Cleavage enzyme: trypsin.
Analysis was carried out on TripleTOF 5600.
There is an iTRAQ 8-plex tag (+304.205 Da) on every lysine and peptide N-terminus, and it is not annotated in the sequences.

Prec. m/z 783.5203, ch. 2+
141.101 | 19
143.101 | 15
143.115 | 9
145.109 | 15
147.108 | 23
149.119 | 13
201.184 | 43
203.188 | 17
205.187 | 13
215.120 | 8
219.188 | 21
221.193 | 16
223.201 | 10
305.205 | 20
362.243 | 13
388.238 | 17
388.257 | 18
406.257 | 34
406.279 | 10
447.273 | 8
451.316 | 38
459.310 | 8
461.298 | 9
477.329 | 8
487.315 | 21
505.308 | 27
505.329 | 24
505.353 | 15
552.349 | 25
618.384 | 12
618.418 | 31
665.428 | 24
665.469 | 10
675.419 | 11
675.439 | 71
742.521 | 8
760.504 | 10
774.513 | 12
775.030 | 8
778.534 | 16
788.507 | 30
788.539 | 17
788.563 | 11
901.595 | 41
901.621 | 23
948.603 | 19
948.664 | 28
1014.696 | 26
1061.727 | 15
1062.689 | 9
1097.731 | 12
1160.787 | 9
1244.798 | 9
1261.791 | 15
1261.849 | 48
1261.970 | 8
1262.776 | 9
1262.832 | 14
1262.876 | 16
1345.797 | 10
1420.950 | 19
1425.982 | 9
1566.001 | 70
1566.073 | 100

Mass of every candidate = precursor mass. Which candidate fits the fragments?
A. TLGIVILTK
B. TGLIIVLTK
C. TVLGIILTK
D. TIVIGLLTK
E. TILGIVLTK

C. Ion matches (b and y): 9 for A, 7 for B, 14 for C, 11 for D and 7 for E.

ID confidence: 0.99
Peak annotations:
mz,ion
451.316,y1+
552.349,y2+
665.469,y3+
778.534,y4+
948.664,y6+
1061.727,y7+
1160.787,y8+
406.257,b1+
505.329,b2+
618.418,b3+
675.439,b4+
788.507,b5+
901.595,b6+
1014.696,b7+
760.504,y4-H2O+
487.315,b2-H2O+
1097.731,b8-H2O+
477.329,a2+
774.513,precursor-H2O++
775.030,precursor-NH3++